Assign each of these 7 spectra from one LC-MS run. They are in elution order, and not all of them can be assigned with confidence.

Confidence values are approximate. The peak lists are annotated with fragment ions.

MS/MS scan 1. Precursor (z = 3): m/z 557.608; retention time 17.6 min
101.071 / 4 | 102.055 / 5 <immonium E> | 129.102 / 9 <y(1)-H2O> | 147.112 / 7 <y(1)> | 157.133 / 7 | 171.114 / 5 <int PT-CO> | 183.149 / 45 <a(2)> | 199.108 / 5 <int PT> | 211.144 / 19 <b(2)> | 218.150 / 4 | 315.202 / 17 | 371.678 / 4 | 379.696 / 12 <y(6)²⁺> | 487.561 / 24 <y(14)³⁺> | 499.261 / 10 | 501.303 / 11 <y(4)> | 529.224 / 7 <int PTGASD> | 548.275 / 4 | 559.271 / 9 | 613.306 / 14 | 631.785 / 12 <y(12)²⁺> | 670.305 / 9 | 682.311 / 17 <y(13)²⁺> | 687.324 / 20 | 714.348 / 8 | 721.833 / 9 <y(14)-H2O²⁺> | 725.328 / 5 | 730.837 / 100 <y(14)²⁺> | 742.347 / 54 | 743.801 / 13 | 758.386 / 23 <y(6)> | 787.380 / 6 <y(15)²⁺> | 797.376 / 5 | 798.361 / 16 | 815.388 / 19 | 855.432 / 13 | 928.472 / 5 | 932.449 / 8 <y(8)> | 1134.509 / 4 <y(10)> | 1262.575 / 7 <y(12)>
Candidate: PLPTGASDSSPC(cam)PKEK
Certainty: confident

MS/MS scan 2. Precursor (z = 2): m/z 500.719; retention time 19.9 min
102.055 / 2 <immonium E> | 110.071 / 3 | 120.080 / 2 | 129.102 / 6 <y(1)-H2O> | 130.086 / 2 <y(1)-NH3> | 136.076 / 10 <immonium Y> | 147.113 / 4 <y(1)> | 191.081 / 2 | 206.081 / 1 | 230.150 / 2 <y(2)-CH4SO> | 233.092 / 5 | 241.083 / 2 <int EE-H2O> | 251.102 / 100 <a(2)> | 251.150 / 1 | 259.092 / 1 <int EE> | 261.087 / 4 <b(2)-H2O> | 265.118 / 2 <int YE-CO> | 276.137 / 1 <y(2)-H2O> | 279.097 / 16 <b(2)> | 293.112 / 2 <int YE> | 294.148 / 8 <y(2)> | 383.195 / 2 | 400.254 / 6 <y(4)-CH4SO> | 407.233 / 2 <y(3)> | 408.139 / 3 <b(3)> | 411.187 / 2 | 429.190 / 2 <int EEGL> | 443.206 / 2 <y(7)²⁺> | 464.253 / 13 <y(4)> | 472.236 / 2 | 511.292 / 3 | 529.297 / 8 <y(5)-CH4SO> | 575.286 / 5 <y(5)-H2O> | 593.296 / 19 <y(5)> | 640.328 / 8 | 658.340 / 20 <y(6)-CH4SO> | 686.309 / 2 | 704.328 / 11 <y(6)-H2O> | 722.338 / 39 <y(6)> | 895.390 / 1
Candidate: DYEEGLM(ox)K
Certainty: confident

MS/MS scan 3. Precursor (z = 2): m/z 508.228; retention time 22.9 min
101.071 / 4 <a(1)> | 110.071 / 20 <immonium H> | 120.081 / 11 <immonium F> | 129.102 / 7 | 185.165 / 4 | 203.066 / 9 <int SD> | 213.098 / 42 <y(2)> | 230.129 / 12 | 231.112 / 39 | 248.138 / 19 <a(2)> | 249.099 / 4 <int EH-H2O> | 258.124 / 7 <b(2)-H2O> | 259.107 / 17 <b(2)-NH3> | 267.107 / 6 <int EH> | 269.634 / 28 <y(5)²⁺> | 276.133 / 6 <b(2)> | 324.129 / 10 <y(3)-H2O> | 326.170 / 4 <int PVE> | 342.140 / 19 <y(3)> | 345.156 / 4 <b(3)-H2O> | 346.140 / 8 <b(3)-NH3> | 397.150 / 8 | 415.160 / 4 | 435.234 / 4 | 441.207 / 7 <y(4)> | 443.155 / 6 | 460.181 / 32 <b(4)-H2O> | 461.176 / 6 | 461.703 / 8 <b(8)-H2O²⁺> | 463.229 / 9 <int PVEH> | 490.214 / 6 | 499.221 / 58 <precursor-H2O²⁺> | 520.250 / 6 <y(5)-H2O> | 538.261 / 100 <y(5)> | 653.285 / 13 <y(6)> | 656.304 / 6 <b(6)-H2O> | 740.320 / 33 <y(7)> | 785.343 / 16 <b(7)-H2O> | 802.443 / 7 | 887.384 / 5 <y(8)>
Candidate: QFSDPVEHG
Certainty: confident

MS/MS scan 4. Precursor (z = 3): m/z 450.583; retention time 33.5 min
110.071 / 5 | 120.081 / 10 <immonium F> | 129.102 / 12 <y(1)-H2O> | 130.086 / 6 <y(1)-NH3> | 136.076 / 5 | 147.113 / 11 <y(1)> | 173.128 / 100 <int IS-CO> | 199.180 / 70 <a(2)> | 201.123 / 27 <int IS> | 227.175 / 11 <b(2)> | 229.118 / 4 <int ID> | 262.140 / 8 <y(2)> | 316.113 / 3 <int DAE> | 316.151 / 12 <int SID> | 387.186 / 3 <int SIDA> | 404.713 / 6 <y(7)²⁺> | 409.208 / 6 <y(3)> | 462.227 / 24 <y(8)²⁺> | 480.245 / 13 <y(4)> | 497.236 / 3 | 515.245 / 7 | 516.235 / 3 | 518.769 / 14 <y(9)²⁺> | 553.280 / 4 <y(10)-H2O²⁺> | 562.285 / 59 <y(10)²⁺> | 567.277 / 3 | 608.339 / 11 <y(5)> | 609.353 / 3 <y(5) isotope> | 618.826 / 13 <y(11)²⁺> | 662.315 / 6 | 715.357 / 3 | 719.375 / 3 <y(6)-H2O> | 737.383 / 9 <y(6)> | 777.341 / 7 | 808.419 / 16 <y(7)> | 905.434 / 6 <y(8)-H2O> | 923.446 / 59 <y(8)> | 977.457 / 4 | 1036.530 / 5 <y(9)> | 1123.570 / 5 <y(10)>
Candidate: IISIDAEKAFDK
Certainty: confident

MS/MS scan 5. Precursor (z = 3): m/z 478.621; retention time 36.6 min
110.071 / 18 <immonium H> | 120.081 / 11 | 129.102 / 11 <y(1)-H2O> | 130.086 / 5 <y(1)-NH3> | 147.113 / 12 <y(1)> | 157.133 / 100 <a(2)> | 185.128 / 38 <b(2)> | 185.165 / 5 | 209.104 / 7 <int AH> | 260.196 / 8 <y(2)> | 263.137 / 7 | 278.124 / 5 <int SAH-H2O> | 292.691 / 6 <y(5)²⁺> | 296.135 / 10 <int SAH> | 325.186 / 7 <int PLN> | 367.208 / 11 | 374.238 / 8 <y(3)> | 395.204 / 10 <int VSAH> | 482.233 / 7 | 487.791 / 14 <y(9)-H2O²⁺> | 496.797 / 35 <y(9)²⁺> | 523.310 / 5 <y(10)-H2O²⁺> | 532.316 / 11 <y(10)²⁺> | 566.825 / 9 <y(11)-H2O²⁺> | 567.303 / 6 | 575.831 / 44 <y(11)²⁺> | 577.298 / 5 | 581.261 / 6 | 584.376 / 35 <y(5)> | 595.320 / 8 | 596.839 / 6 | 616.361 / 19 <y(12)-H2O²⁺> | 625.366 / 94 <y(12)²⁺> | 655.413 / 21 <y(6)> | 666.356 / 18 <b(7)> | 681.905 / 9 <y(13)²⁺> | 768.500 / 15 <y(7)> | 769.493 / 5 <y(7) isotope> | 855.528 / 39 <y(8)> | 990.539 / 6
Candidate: ALVSAHSLAPLNLK
Certainty: confident

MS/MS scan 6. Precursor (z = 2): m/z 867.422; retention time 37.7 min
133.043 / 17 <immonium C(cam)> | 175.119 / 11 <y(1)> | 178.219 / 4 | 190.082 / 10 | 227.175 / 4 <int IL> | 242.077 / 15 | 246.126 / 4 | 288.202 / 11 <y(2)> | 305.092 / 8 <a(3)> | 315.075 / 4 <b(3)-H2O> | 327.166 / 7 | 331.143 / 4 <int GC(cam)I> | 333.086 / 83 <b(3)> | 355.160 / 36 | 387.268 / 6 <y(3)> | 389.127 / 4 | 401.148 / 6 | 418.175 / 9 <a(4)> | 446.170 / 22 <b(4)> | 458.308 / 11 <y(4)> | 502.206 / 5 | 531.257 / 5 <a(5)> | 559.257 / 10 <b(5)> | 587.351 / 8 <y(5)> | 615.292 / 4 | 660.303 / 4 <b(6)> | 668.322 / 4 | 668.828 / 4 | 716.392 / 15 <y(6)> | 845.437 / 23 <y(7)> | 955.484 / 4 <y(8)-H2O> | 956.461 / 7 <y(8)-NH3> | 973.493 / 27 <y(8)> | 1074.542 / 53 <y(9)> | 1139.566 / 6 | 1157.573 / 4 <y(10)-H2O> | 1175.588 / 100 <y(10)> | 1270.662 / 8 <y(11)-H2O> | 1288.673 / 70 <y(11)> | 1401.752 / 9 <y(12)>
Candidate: DGC(cam)ILTTQEEEAVIR
Certainty: confident

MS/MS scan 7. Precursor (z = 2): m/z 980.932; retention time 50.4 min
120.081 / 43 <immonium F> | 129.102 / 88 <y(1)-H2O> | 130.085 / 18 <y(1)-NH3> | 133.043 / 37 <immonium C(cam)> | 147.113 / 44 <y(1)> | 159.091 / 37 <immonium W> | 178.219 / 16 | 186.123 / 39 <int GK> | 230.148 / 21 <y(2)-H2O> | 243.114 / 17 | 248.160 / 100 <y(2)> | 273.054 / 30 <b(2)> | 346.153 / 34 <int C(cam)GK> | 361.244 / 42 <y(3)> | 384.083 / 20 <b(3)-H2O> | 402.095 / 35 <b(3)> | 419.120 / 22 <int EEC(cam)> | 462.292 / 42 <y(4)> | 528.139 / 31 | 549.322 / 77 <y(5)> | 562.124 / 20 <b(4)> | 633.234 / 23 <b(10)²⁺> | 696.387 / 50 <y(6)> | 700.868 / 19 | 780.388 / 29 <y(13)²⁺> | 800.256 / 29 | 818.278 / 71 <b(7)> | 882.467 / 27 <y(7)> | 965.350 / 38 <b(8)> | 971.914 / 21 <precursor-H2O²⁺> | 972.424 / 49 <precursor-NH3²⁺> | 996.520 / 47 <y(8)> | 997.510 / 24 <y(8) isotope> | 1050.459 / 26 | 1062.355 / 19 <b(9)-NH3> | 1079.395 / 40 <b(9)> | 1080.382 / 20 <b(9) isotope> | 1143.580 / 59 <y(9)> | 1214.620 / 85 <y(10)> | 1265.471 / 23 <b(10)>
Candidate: C(pyrocam)EEC(cam)GKAFNWFSTLTK
Certainty: leaning

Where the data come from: Sample details: run type: standard; material: synthetic tryptic peptide pool. How were the spectra acquired? On Orbitrap Fusion ETD, using HCD. The peptides are synthetic standards.